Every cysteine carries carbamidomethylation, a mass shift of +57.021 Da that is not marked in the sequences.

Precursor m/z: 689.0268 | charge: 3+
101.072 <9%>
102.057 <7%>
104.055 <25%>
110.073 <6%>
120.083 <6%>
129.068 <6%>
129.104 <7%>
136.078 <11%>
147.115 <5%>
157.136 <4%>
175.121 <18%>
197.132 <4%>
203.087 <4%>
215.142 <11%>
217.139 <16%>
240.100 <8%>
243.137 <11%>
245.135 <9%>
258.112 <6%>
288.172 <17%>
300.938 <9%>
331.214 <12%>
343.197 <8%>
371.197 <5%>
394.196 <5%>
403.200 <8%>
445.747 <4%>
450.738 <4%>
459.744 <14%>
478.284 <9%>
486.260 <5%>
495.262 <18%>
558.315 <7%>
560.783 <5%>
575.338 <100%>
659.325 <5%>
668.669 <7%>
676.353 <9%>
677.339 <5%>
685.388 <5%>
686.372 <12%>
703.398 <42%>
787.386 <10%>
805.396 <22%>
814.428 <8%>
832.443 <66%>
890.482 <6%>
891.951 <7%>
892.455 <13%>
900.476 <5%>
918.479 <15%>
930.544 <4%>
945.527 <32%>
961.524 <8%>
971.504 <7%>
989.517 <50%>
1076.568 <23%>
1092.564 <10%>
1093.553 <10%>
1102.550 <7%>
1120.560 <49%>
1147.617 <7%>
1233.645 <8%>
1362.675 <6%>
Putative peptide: ELDRYQLAMIEQPFGVR - highly likely
Modified residues: none; Theoretical neutral mass: 2064.0462 Da; Precursor mass error: +6.0 ppm; Share of listed intensity explained: 87%; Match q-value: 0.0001; From protein: o-succinylbenzoate synthase (menC, A0A7Z8CZT8); Observed mass: 2064.059 Da; Order not fixed by the main ion series: E1-L2, D3-Y5, G15-V16
Fragment assignments: Q immonium 101.072, a1 102.057, M immonium 104.055, F immonium 120.083, Y immonium 136.078, y1 175.121, int. AM 203.087, a2 215.142, int. MI-CO 217.139, int. EQ-H2O 240.100, b2 243.137, int. MI 245.135, int. EQ 258.112, y5++ 288.172, y3 331.214, int. IEQ 371.197, b6-H2O++ 394.196, b6++ 403.200, b7-H2O++ 450.738, b7++ 459.744, y4 478.284, b8-H2O++ 486.260, b8++ 495.262, y5-NH3 558.315, b9++ 560.783, y5 575.338, b5-H2O 659.325, b5 677.339, y6-NH3 686.372, y6 703.398, b6-H2O 787.386, b6 805.396, y7-H2O 814.428, y7 832.443, a7 890.482, b7-H2O 900.476, b7 918.479, y8 945.527, a8 961.524, b8-H2O 971.504, b8 989.517, y9 1076.568, a9 1092.564, b9-H2O 1102.550, b9 1120.560, y10 1147.617, b10 1233.645

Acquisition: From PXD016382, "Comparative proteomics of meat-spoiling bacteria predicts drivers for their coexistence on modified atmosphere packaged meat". Experimental condition: material: bacterial cells; medium: meat simulation medium; time: exponential growth phase. For digestion, trypsin was used. Instrument: Q Exactive HF-X, HCD.